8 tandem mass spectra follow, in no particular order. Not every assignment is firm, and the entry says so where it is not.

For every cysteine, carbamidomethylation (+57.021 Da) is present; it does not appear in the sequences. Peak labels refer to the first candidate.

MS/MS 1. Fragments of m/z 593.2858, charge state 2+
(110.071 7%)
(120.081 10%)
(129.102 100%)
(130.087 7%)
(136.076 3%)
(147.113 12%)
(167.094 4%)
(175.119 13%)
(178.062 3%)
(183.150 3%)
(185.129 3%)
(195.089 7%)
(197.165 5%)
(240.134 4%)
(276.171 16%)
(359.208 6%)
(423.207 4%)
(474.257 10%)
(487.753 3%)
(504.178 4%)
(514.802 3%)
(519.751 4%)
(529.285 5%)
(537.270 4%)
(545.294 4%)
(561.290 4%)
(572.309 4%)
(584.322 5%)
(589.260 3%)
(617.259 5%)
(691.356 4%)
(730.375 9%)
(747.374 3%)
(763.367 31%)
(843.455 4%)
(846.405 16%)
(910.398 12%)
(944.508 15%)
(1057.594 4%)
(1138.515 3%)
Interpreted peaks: immonium F = 120.081 | y1-H2O = 129.102 | y1-NH3 = 130.087 | y1 = 147.113 | b2 = 276.171 | b3-CH4SO = 359.208 | b3 = 423.207 | y8-CH4SO++ = 487.753 | int(PEM(+31.99)N) = 504.178 | y8++ = 519.751 | y4 = 537.270 | p-CH4SO++ = 561.290 | int(PEM(+31.99)NI) = 617.259 | y6 = 763.367 | y7-CH4SO = 846.405 | y7 = 910.398
Candidate: FKM(+15.99)PEM(+31.99)NIK
Confidence in the match: highly likely
Organism: Homo sapiens
Precursor neutral mass: 1184.557 Da
Order taken from the database: P4-E5, M6-I8

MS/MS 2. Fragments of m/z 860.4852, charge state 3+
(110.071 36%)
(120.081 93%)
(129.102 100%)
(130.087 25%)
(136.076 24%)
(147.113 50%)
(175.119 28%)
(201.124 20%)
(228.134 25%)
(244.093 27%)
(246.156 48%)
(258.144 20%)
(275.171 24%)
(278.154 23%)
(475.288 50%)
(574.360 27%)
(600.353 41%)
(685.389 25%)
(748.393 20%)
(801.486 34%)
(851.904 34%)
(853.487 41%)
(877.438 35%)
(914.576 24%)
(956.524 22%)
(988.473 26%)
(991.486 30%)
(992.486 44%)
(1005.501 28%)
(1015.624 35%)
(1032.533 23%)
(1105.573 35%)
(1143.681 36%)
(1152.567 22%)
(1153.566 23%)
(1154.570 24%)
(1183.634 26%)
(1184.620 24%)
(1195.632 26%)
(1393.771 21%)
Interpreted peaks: y1-H2O = 129.102 | y1-NH3 = 130.087 | y1 = 147.113 | y2-NH3 = 258.144 | y2 = 275.171 | y4 = 475.288 | y5 = 574.360 | b6 = 685.389 | y7 = 801.486 | b8 = 853.487 | y8 = 914.576 | y9 = 1015.624 | y10 = 1143.681 | b11 = 1195.632
Candidate: LKQEVSPALNN(+0.98)LQQTLNIVTVQK
Confidence in the match: about even
Lower-ranked matches: LKQEVSPALN(+0.98)NLQQTLNIVTVQK [less likely]
Organism: Homo sapiens
Precursor neutral mass: 2578.434 Da

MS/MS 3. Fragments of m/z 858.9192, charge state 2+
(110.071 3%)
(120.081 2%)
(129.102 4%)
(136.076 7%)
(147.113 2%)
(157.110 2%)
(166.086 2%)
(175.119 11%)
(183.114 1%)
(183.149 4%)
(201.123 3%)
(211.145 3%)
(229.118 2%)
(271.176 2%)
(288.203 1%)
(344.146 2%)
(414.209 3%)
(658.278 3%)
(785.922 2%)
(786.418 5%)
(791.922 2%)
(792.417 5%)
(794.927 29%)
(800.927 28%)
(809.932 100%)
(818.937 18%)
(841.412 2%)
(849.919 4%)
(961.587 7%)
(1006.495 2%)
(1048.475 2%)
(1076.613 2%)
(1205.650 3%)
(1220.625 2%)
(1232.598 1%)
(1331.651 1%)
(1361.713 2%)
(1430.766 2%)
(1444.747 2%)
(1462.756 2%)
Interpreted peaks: immonium Y = 136.076 | y1-H2O = 157.110 | y1 = 175.119 | y2-NH3 = 271.176 | y2 = 288.203 | b4-H3PO4 = 414.209 | b6-H3PO4 = 658.278 | p-H3PO4++ = 809.932 | p-H2O++ = 849.919 | y8 = 961.587 | b9-H3PO4 = 1048.475 | y9 = 1076.613 | y10 = 1205.650 | b11-H3PO4 = 1232.598 | b12-H3PO4 = 1331.651 | y12-H3PO4 = 1361.713 | b13-H3PO4 = 1444.747 | y13-H3PO4 = 1462.756
Candidate: RTSS(+79.97)EDNLYLAVLR
Confidence in the match: about even
Lower-ranked matches: RTS(+79.97)SEDNLYLAVLR [less likely]; RT(+79.97)SSEDNLYLAVLR [less likely]
Organism: Homo sapiens
Precursor neutral mass: 1715.824 Da

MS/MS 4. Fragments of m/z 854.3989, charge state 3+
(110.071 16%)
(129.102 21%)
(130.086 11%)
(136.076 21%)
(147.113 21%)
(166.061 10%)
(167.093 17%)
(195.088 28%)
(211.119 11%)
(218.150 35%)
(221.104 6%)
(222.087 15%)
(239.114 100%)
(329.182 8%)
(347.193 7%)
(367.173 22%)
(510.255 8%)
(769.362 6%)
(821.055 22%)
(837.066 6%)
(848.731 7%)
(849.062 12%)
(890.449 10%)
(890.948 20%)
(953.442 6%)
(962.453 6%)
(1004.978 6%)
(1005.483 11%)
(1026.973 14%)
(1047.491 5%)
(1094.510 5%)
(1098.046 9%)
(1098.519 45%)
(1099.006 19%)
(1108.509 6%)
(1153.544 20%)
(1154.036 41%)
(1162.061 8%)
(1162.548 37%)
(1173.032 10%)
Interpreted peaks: immonium H = 110.071 | y1-H2O = 129.102 | y1-NH3 = 130.086 | immonium Y = 136.076 | y1 = 147.113 | a2 = 211.119 | y2 = 218.150 | b2-H2O = 221.104 | b2 = 239.114 | y3-H2O = 329.182 | y3 = 347.193 | b3 = 367.173 | y4 = 510.255 | p-NH3+++ = 848.731 | p-NH3+++ isotope = 849.062 | y16++ = 890.449 | y16++ isotope = 890.948 | y18++ = 1004.978 | y18++ isotope = 1005.483 | b20-H2O++ = 1099.006
Candidate: THQGENN(+0.98)GLANSIRDSLNEYEAK
Confidence in the match: less likely
Precursor neutral mass: 2560.175 Da

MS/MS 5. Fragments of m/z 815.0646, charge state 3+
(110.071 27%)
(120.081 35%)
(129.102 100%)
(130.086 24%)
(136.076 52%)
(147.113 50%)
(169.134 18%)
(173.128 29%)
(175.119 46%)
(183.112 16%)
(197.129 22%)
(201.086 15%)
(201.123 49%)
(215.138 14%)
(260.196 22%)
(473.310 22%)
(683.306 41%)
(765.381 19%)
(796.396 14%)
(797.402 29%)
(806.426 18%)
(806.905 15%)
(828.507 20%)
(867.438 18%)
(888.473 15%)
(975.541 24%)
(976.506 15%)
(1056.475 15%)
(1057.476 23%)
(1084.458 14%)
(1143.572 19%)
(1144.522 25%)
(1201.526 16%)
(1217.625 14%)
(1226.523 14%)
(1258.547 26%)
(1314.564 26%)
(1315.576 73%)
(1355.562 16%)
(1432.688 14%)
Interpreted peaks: y1-H2O = 129.102 | y1-NH3 = 130.086 | y1 = 147.113 | y2 = 260.196 | y4 = 473.310 | y7 = 828.507 | y8 = 975.541 | b11 = 1084.458 | b13 = 1226.523 | b14 = 1355.562
Candidate: KNPGVGN(+0.98)GDDEAAELM(+15.99)QQVNVLK
Confidence in the match: more likely than not
Lower-ranked matches: KN(+0.98)PGVGNGDDEAAELM(+15.99)QQVNVLK [less likely]
Precursor neutral mass: 2442.172 Da

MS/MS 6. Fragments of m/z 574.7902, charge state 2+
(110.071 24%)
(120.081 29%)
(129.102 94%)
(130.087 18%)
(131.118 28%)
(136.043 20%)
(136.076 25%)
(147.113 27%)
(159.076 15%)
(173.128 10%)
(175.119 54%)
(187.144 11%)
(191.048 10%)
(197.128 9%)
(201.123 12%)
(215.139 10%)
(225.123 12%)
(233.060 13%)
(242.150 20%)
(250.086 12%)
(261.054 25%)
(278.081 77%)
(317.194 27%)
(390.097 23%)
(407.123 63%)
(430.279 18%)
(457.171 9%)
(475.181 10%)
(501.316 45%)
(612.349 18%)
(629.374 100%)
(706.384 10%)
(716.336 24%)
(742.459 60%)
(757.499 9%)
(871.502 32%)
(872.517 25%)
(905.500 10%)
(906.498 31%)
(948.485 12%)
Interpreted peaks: a1 = 136.043 | y1 = 175.119 | int(IQ) = 242.150 | a2 = 250.086 | b2-NH3 = 261.054 | b2 = 278.081 | y3 = 317.194 | b3-NH3 = 390.097 | b3 = 407.123 | y4 = 430.279 | y5 = 501.316 | y6-NH3 = 612.349 | y6 = 629.374 | y7 = 742.459 | y8 = 871.502
Candidate: M(+31.99)NEIQAIAAR
Confidence in the match: highly likely
Organism: Homo sapiens
Precursor neutral mass: 1147.566 Da
Order taken from the database: M1-N2

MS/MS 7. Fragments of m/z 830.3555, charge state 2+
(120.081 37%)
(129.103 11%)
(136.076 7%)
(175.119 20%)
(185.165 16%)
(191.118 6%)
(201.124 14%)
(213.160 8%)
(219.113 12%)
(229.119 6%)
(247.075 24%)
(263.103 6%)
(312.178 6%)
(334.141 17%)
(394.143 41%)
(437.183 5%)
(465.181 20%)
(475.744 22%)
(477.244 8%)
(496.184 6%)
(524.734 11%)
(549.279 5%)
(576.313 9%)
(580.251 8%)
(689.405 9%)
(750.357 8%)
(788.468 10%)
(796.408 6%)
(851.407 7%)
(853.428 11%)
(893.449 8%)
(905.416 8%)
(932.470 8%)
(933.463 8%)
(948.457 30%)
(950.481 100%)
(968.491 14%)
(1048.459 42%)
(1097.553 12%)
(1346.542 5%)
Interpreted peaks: immonium F = 120.081 | y1 = 175.119 | int(FA-CO) = 191.118 | int(FA) = 219.113 | b2 = 247.075 | int(DF) = 263.103 | y2 = 312.178 | int(DFA) = 334.141 | b3 = 394.143 | a4 = 437.183 | b4 = 465.181 | y9-H3PO4++ = 475.744 | int(TNS(+79.97)L) = 496.184 | y9++ = 524.734 | y10-H3PO4++ = 549.279 | y7-H3PO4 = 796.408 | y8-H3PO4 = 853.428 | y9-H3PO4 = 950.481 | y9 = 1048.459 | y10-H3PO4 = 1097.553
Candidate: MDFAFPGSTNS(+79.97)LHR
Confidence in the match: about even
Lower-ranked matches: MDFAFPGS(+79.97)TNSLHR [less likely]; MDFAFPGST(+79.97)NSLHR [less likely]
Organism: Homo sapiens
Precursor neutral mass: 1658.696 Da

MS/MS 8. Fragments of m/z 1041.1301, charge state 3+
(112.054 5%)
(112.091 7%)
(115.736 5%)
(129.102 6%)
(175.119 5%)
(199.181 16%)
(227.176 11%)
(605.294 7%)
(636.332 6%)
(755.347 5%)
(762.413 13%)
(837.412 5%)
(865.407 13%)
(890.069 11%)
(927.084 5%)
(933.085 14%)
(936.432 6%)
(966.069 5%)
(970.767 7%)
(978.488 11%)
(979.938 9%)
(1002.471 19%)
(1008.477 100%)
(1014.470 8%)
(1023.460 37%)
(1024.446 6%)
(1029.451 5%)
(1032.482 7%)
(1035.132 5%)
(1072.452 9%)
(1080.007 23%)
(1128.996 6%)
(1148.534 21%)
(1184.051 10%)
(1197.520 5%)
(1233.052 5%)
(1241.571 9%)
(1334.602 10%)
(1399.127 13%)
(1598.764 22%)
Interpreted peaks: y1 = 175.119 | a2 = 199.181 | b2 = 227.176 | y11++ = 605.294 | y6 = 636.332 | y15-H3PO4++ = 755.347 | a8 = 837.412 | b8 = 865.407 | y18-H3PO4++ = 936.432 | b9 = 978.488 | y19-H3PO4++ = 979.938 | p-H3PO4+++ = 1008.477 | y20-H3PO4++ = 1023.460 | p-H2O+++ = 1035.132 | y20++ = 1072.452 | y21-H3PO4++ = 1080.007 | y21++ = 1128.996 | y22-H3PO4++ = 1148.534 | y23-H3PO4++ = 1184.051 | y22++ = 1197.520 | y23++ = 1233.052 | y24-H3PO4++ = 1241.571 | y27-H3PO4++ = 1399.127
Candidate: LLEGEDAHLSSSQFS(+79.97)SGSQSSRDVTSSSR
Confidence in the match: less likely
Lower-ranked matches: LLEGEDAHLSSSQFSSGS(+79.97)QSSRDVTSSSR [less likely]; LLEGEDAHLSSSQFSS(+79.97)GSQSSRDVTSSSR [less likely]; LLEGEDAHLSSSQFSSGSQSS(+79.97)RDVTSSSR [less likely]
Precursor neutral mass: 3120.368 Da

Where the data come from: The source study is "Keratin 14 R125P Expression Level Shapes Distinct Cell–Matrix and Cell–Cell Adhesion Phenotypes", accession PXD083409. Biological source: Homo sapiens. Recorded for this sample: material: integrin adhesion complexes from keratinocytes; time: 72 h culture; extract: DTBP-crosslinked integrin adhesion complex isolation, in-gel trypsin digestion. The digestion used trypsin. Which instrument? Q Exactive HF.